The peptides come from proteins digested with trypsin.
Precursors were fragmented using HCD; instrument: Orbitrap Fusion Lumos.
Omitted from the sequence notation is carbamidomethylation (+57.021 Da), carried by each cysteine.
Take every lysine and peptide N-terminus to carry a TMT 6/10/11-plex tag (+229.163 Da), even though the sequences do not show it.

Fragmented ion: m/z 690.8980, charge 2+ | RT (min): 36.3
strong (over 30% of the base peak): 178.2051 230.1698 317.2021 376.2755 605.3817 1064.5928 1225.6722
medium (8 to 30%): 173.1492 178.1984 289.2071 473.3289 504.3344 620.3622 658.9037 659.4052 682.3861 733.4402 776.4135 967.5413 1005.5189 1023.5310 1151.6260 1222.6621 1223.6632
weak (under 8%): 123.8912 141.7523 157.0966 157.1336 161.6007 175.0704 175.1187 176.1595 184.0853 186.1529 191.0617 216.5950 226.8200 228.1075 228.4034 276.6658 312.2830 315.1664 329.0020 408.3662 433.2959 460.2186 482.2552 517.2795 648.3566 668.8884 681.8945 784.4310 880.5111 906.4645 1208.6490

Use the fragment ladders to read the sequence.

Given a precursor m/z of 690.8980 and a charge of 2+, the neutral mass equals 1379.781 Da.

y series | from C-terminus | start H2O + H+ (19.018):
y1 376.2755: +357.2577 = K(+229.16)
y2 504.3344: +128.0589 = Q
y3 605.3817: +101.0473 = T
y4 733.4402: +128.0585 = Q
y5 880.5111: +147.0709 = F
y6 967.5413: +87.0302 = S
y7 1064.5928: +97.0515 = P
From the last y ion to the intact peptide (MH+): 316.20 = S with the terminal +229.16

From a start of one proton (1.007), the b ions read from the N-terminal end:
b1 317.2021: +316.1948 = S with the terminal +229.16
b(n) 648.3566: +331.1545 = residues left unassigned
b(n) 776.4135: +128.0569 = Q
b(n) 1005.5189: +229.1054 = a gap (could be Q + T, in either order)
Final b -> MH+ less water: 357.26 = K(+229.16)

With a calculated mass of 1379.781 Da, SPSFQTQK is the matched peptide.

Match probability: 99%
Fragment ions: 376.2755 (y1) | 504.3344 (y2) | 605.3817 (y3) | 733.4402 (y4) | 880.5111 (y5) | 967.5413 (y6) | 1064.5928 (y7) | 317.2021 (b1) | 648.3566 (b4) | 776.4135 (b5) | 1005.5189 (b7) | 289.2071 (a1) | 620.3622 (a4) | 681.8945 (prec-H2O++) | 682.3861 (prec-NH3++) | 460.2186 (int(PSFQ)) | 230.1698 (intact tag)